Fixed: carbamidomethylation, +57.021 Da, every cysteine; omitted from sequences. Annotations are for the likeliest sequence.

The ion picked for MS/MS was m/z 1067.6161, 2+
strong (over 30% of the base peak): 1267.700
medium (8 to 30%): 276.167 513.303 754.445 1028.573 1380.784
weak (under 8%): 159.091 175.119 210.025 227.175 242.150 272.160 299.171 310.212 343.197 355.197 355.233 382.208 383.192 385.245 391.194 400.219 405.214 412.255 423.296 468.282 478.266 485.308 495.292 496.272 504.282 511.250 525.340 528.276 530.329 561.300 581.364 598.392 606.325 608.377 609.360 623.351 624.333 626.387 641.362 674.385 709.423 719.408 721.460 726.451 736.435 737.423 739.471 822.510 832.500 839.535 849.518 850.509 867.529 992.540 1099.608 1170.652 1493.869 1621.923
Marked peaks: 175.119 (y1 +R); 276.167 (y2 +T); 391.194 (y3 +D); 561.300 (y5 +AV); 674.385 (y6 +L); 1028.573 (y10); 1099.608 (y11 +A); 1170.652 (y12 +A); 1267.700 (y13 +P); 1380.784 (y14 +I); 1493.869 (y15 +L); 1621.923 (y16 +Q); 242.150 (b2 +LQ); 343.197 (b3 +T); 400.219 (b4 +G); 513.303 (b5 +L); 641.362 (b6 +Q); 754.445 (b7 +L); 867.529 (b8 +I); 382.208 (b4-H2O); 383.192 (b4-NH3); 495.292 (b5-H2O); 496.272 (b5-NH3); 623.351 (b6-H2O); 624.333 (b6-NH3); 736.435 (b7-H2O); 737.423 (b7-NH3); 849.518 (b8-H2O); 850.509 (b8-NH3); 485.308 (a5); 726.451 (a7); 839.535 (a8); 227.175 (internal LI); 272.160 (internal TGL); 299.171 (internal GLQ); 355.197 (internal APVS); 355.233 (internal LQL); 412.255 (internal GLQL); 468.282 (internal PVSAL)
Ranked matches:
1) LQTGLQLIPAAPVSALAVDTR | confident
PTMs: none
Molecular formula: C95H164N26O29
Mass error: +0.9 ppm
Matched intensity: 83%
Cleavages seen: 15 of 20
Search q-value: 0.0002
Protein's organism: Porites lobata
Residues the ladder does not order: L1-Q2, P12-A15, A17-V18

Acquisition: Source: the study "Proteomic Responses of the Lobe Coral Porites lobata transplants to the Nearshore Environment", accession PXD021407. The sample is from Porites lobata. Experimental condition: material: coral fragment; extract: host S9 post-mitochondrial protein fraction, tryptic digest. Protein cleavage by trypsin. Instrument: Q Exactive (fragmentation by HCD).